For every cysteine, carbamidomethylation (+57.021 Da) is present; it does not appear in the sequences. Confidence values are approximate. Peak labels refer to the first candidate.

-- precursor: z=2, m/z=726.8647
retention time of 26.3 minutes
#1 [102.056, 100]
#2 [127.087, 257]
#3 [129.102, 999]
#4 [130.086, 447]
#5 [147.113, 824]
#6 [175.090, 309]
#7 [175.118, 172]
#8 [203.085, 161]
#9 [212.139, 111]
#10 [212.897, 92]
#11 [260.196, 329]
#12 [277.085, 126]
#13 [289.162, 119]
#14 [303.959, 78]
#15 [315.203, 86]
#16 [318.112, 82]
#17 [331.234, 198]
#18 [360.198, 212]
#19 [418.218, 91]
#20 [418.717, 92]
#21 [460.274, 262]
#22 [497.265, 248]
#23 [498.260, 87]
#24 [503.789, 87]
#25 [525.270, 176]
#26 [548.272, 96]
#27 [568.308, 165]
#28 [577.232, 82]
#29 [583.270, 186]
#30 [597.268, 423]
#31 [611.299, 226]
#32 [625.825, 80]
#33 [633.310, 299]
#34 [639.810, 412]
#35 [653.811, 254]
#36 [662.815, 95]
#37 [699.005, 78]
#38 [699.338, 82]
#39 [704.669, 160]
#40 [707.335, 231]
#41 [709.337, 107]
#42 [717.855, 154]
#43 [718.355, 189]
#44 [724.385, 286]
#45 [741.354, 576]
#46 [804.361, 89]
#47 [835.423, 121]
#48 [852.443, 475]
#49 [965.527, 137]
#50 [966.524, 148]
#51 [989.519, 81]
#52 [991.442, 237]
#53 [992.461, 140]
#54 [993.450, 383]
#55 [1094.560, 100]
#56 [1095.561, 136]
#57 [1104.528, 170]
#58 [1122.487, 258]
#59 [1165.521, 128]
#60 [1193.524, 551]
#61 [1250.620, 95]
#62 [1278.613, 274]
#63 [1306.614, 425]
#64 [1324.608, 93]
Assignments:
| m/z | ion |
|---|---|
| 129.102 | y1-H2O |
| 147.113 | y1 |
| 1193.524 | b10 |
| 130.086 | y1-NH3 |
| 1306.614 | b11 |
| 597.268 | b10^2+ |
| 993.450 | b8 |
| 260.196 | y2 |
| 175.090 | a2 |
| 1278.613 | a11 |
| 460.274 | y4 |
| 1122.487 | b9 |
| 653.811 | b11^2+ |
| 331.234 | y3 |
| 718.355 | parent-NH3^2+ |
| 568.308 | y9^2+ |
| 203.085 | b2 |
| 717.855 | parent-H2O^2+ |
| 102.056 | immonium E |
| 503.789 | y8^2+ |
| 318.112 | b3 |
| 625.825 | y10^2+ |
Putative IDs:
* AMDEKRFDEAIK [0.99]
Mods: none; Calculated mass: 1451.7079 Da; Precursor error: +4.8 ppm; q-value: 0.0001; Species: Mus musculus; Precursor neutral mass: 1451.715 Da
Probably mixed in: KM(ox)EGDLNEM(ox)EIQLNHANR/3 at m/z 725.34, with y1 175.118, y2 289.162, y3 360.198, b5 577.232, y5 611.299, y6 724.385, y7 852.443, y8 965.527

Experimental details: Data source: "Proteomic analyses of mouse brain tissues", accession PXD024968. Biological source: Mus musculus. Proteins were digested with trypsin. The peptide ions were fragmented by HCD; the mass spectrometer was Q Exactive HF.